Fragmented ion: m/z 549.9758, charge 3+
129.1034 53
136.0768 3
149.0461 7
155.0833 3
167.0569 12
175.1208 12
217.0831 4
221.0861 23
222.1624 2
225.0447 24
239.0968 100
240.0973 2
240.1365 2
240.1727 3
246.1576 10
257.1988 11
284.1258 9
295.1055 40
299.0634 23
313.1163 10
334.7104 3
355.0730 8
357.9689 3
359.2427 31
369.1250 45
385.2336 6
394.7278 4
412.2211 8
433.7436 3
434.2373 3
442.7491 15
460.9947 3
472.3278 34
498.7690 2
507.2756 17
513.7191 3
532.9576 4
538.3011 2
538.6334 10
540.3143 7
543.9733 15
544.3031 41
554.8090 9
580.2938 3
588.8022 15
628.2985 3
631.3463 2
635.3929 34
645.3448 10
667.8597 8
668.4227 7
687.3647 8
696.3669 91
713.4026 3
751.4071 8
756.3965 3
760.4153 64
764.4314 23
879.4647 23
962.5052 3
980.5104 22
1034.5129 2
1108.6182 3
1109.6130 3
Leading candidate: KKGPEKTDEYLLAR - very high, 99%
Chemical formula: C73H122N20O23
Theoretical neutral mass: 1646.8992 Da
Share of listed intensity explained: 64%
Bonds covered: 12 of 13
Protein match: Disabled homolog 2 (DAB2, P98082)
Position in protein: 29-42
Precursor neutral mass: 1646.906 Da
Order taken from the database: P4-E5
Fragment assignments:
129.1034 53 b2(2+)
136.0768 3 Y immonium
149.0461 7 ?
155.0833 3 internal-GP
167.0569 12 ?
175.1208 12 y1
217.0831 4 internal-TD
221.0861 23 ?
222.1624 2 ?
225.0447 24 ?
239.0968 100 ?
240.0973 2 ?
240.1365 2 ?
240.1727 3 b2-NH3
246.1576 10 y2
257.1988 11 b2
284.1258 9 internal-GPE
295.1055 40 ?
299.0634 23 ?
313.1163 10 ?
334.7104 3 b6(2+)
355.0730 8 ?
357.9689 3 ?
359.2427 31 y3
369.1250 45 ?
385.2336 6 b7(2+)
394.7278 4 ?
412.2211 8 internal-KGPE
433.7436 3 b8-H2O(2+)
434.2373 3 b8-NH3(2+)
442.7491 15 b8(2+)
460.9947 3 ?
472.3278 34 y4
498.7690 2 ?
507.2756 17 b9(2+)
513.7191 3 ?
532.9576 4 ?
538.3011 2 ?
538.6334 10 ?
540.3143 7 b5
543.9733 15 p-H2O(3+)
544.3031 41 p-NH3(3+)
554.8090 9 y9(2+)
580.2938 3 b10-NH3(2+)
588.8022 15 b10(2+)
628.2985 3 ?
631.3463 2 ?
635.3929 34 y5
645.3448 10 b11(2+)
667.8597 8 y11(2+)
668.4227 7 ?
687.3647 8 y12-H2O(2+)
696.3669 91 y12(2+)
713.4026 3 ?
751.4071 8 y13-H2O(2+)
756.3965 3 ?
760.4153 64 y13(2+)
764.4314 23 y6
879.4647 23 y7
962.5052 3 y8-H2O
980.5104 22 y8
1034.5129 2 ?
1108.6182 3 y9
1109.6130 3 y9 iso1

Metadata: This one is from Homo sapiens. Proteins were cut into peptides with trypsin. Fragmented by HCD.